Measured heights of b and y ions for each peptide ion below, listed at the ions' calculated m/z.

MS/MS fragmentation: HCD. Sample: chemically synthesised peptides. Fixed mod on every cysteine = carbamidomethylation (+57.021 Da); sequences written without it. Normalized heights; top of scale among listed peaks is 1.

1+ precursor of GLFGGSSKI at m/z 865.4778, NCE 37
171.113	0.32 = b2
260.197	1.00 = y2
318.181	0.21 = b3
347.229	0.38 = y3
375.203	0.13 = b4
432.224	0.09 = b5
434.261	0.23 = y4
491.282	0.36 = y5
519.256	0.05 = b6
548.304	0.41 = y6
695.372	0.27 = y7
734.383	0.05 = b8
808.456	0.03 = y8

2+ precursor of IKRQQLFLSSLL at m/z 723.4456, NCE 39
132.102	0.27 = y1
245.186	0.77 = y2
332.218	0.04 = y3
384.248	0.44 = b6(2+)
398.287	0.34 = b3
419.250	0.09 = y4
457.782	1.00 = b7(2+)
514.324	0.43 = b8(2+)
526.346	0.22 = b4
557.840	0.17 = b9(2+)
601.356	0.16 = b10(2+)
654.405	0.68 = b5
767.489	0.80 = b6
914.557	0.97 = b7
1027.641	0.41 = b8
1114.673	0.18 = b9
1201.705	0.29 = b10
1204.705	0.10 = y10
1314.789	0.05 = b11
1332.800	0.04 = y11

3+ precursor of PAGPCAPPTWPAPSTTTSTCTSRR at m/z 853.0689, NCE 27
169.097	0.02 = b2
175.119	0.02 = y1
226.119	0.04 = b3
483.202	0.04 = b5
554.239	0.21 = b6
651.292	0.02 = b7
677.823	0.03 = y12(2+)
761.868	0.11 = y14(2+)
854.907	0.03 = y15(2+)
905.431	0.02 = y16(2+)
953.957	0.13 = y17(2+)
1002.484	1.00 = y18(2+)
1035.472	0.02 = b10
1038.002	0.10 = y19(2+)
1118.018	0.03 = y20(2+)
1166.544	0.04 = y21(2+)
1195.055	0.05 = y22(2+)
1230.573	0.02 = y23(2+)

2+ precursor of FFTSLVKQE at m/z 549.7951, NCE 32
148.060	0.15 = y1
276.119	0.28 = y2
295.144	0.63 = b2
396.192	0.09 = b3
404.214	1.00 = y3
503.282	0.47 = y4
616.366	0.23 = y5
703.398	0.34 = y6
804.446	0.84 = y7
951.515	0.16 = y8

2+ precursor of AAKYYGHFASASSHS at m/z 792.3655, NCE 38
143.081	0.13 = b2
243.109	1.00 = y2
271.176	0.22 = b3
330.141	0.31 = y3
396.195	0.04 = b7(2+)
417.173	0.23 = y4
434.240	0.85 = b4
465.707	0.06 = y9(2+)
469.730	0.03 = b8(2+)
488.210	0.22 = y5
575.242	0.34 = y6
575.749	0.03 = y11(2+)
597.303	0.13 = b5
646.279	0.34 = y7
654.325	0.08 = b6
657.281	0.03 = y12(2+)
721.328	0.05 = y13(2+)
791.383	0.18 = b7
793.348	0.26 = y8
930.406	0.15 = y9
938.452	0.14 = b8
987.428	0.23 = y10
1009.489	0.04 = b9
1096.521	0.05 = b10
1150.491	0.20 = y11
1167.558	0.04 = b11
1254.590	0.03 = b12
1313.555	0.09 = y12
1341.622	0.05 = b13

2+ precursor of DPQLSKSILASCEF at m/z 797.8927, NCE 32
166.086	0.66 = y1
213.087	0.24 = b2
295.129	0.29 = y2
341.146	1.00 = b3
454.230	0.84 = b4
455.159	0.59 = y3
491.782	0.17 = b9(2+)
527.301	0.26 = b10(2+)
541.262	0.52 = b5
542.192	0.24 = y4
570.817	0.09 = b11(2+)
613.229	0.10 = y5
726.313	0.10 = y6
756.389	0.31 = b7
869.473	0.36 = b8
982.557	0.41 = b9
1053.594	0.33 = b10
1140.626	0.22 = b11
1141.556	0.28 = y10
1254.640	0.14 = y11
1300.657	0.05 = b12

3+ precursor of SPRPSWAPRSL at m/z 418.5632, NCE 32
132.102	0.02 = y1
185.092	0.01 = b2
219.134	0.01 = y2
236.648	0.10 = y4(2+)
272.166	0.02 = y5(2+)
341.193	0.09 = b3
356.182	0.03 = b6(2+)
375.235	0.05 = y3
438.246	0.02 = b4
472.288	1.00 = y4
525.278	0.20 = b5
535.299	0.04 = y9(2+)
543.325	0.26 = y5
583.825	0.11 = y10(2+)
711.357	0.20 = b6
729.404	0.04 = y6
782.394	0.02 = b7
913.489	0.01 = y8

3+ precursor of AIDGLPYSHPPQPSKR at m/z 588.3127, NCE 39
175.119	0.23 = y1
185.128	0.14 = b2
300.155	0.05 = b3
303.214	0.02 = y2
356.709	0.04 = y6(2+)
357.177	0.11 = b4
405.235	0.22 = y7(2+)
473.764	0.04 = y8(2+)
487.299	0.12 = y4
517.281	0.02 = y9(2+)
598.812	0.02 = y10(2+)
615.357	0.03 = y5
647.339	0.12 = y11(2+)
712.410	0.20 = y6
732.391	0.01 = y13(2+)
789.905	0.02 = y14(2+)
809.463	1.00 = y7
946.522	0.07 = y8
1033.554	0.06 = y9
1196.617	0.03 = y10

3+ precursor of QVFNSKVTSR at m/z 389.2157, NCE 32
175.119	0.19 = y1
228.134	0.02 = b2
231.637	0.01 = y4(2+)
262.151	0.12 = y2
295.685	0.06 = y5(2+)
339.201	0.11 = y6(2+)
363.199	0.72 = y3
396.222	0.20 = y7(2+)
462.267	1.00 = y4
469.756	0.20 = y8(2+)
519.291	0.02 = y9(2+)
590.362	0.20 = y5
677.394	0.28 = y6
791.437	0.10 = y7